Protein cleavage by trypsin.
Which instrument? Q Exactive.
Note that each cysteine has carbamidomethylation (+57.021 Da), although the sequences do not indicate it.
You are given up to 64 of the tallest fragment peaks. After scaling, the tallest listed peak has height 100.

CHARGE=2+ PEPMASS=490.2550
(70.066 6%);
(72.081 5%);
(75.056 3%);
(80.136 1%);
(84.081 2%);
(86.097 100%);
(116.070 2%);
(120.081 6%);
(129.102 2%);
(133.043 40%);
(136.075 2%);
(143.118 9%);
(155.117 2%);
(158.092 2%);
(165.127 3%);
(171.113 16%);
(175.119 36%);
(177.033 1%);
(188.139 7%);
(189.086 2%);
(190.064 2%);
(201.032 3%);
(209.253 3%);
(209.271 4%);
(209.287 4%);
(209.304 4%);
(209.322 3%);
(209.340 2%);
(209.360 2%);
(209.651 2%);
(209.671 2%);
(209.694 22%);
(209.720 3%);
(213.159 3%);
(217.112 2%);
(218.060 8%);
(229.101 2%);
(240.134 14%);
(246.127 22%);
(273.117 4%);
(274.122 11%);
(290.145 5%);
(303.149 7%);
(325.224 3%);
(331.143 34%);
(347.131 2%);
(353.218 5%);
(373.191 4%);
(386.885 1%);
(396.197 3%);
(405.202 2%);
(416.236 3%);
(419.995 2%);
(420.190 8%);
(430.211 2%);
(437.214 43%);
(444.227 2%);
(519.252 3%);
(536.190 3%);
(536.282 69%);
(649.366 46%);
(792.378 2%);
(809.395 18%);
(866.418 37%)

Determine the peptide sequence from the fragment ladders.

The precursor m/z of 490.2550 at charge 2+ translates to a neutral mass of 978.495 Da.

y fragments, read from the C-terminus, starting with one water and one proton (19.018):
y1 175.119: +156.101 = R
y2 290.145: +115.026 = D
y3 437.214: +147.069 = F
y4 536.282: +99.068 = V
y5 649.366: +113.084 = L/I
y6 809.395: +160.029 = C(+57.02)
y7 866.418: +57.023 = G
Interval from the last y ion to the full peptide (MH+): 113.08 = L/I

The b-ion series, read from the N-terminus, with a start of 1.007 (one proton):
b2 171.113: +170.106 = possibly A + V, or G + L/I (order not shown)
b3 331.143: +160.030 = C(+57.02)
b4 444.227: +113.084 = L/I

The match is the peptide LGCLVFDR. Its calculated mass is 978.496 Da. The ladders do not distinguish L from I.

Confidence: 99%
Interpreted peaks: 72.081 Imm-V, 86.097 Imm-L/I, 120.081 Imm-F, 133.043 Imm-C(cam), 143.118 a2, 158.092 y1-NH3, 171.113 b2, 175.119 y1, 190.064 internal-GC-CO, 213.159 internal-LV, 218.060 internal-GC, 246.127 internal-CL-CO, 273.117 y2-NH3, 274.122 internal-CL, 290.145 y2, 303.149 a3, 331.143 b3, 373.191 internal-CLV, 396.197 y6-H2O++, 405.202 y6++, 420.190 y3-NH3, 430.211 internal-GCLV, 437.214 y3, 444.227 b4, 519.252 y4-NH3, 536.282 y4, 649.366 y5, 809.395 y6, 866.418 y7